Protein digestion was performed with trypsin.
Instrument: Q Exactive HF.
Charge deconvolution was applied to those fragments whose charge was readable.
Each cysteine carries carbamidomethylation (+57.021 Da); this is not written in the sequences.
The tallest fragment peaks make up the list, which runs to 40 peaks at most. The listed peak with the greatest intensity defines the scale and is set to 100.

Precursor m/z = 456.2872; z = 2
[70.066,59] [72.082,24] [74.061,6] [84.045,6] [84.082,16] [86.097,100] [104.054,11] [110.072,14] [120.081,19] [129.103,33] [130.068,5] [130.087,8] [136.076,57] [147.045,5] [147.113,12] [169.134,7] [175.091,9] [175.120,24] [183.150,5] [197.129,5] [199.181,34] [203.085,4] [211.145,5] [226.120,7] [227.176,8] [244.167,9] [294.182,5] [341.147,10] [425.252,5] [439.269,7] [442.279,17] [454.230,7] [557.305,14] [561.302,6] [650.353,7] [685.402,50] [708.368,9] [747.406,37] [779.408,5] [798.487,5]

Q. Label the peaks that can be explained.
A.
175.120	y1 +R
442.279	y4 +PLG
685.402	y7 +GSV
798.487	y8 +L
227.176	b2 +LL
425.252	y4-NH3
199.181	a2
169.134	int(VP-CO)
183.150	int(PL-CO)
197.129	int(VP)
211.145	int(PL)
70.066	P immonium
72.082	V immonium
86.097	L/I immonium

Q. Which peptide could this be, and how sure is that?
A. LLGSVPLGR - 98%

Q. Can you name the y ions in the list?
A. y1, y4, y7 and y8.